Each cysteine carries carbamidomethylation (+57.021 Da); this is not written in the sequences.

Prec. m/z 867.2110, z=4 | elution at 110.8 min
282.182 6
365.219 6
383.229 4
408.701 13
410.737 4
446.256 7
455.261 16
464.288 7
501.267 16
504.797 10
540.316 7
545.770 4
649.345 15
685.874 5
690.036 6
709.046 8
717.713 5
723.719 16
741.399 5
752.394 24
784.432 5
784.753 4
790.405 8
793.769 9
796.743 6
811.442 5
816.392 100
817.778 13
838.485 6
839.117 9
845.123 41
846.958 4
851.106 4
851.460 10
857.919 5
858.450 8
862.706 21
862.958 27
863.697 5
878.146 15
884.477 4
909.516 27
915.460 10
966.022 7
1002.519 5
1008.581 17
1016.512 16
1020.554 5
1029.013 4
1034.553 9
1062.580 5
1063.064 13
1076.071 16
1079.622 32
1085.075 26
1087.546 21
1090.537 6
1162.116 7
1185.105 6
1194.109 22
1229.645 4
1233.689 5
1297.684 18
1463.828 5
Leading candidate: EPVRVSAVAVAPTSVHSSVGHTPIATVPAM[Oxidation]PQEK [strong, 90%]
Modified residues: oxidation on M30
Intensity explained: 71%
Cleavages seen: 13 of 33
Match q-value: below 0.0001
From protein: Ribosome-binding protein 1 (Rrbp1, Q99PL5)
Measured neutral mass: 3464.815 Da
Marked peaks:
m/z 282.182: internal-PIA
m/z 383.229: internal-TPIA
m/z 408.701: y7^2
m/z 410.737: b8-H2O^2
m/z 446.256: b9-H2O^2
m/z 455.261: b9^2
m/z 501.267: y4
m/z 504.797: b10^2
m/z 540.316: b11^2
m/z 649.345: y12^2
m/z 690.036: b21^3
m/z 723.719: b22^3
m/z 752.394: y7-CH4SO
m/z 793.769: b24^3
m/z 816.392: y7
m/z 838.485: b8
m/z 851.460: y8-CH4SO
m/z 862.706: p-H2O^4
m/z 862.958: p-NH3^4
m/z 909.516: b9
m/z 915.460: y8
m/z 966.022: b20^2
m/z 1008.581: b10
m/z 1016.512: y9
m/z 1034.553: b21^2
m/z 1076.071: b22-H2O^2
m/z 1079.622: b11
m/z 1085.075: b22^2
m/z 1087.546: y10
m/z 1185.105: y23-H2O^2
m/z 1194.109: y23^2
m/z 1233.689: y12-CH4SO
m/z 1297.684: y12
m/z 1463.828: b15

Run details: Origin (species): Mus musculus. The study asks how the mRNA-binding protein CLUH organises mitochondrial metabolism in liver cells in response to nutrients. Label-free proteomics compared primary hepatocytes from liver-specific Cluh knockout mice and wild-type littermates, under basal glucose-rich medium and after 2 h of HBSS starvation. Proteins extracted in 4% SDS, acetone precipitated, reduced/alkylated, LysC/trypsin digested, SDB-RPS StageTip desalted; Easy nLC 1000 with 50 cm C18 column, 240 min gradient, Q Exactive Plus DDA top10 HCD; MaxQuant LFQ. Sample conditions: material: primary hepatocytes; genotype: liver-specific Cluh knockout. enzyme=trypsin. Frag. method: HCD.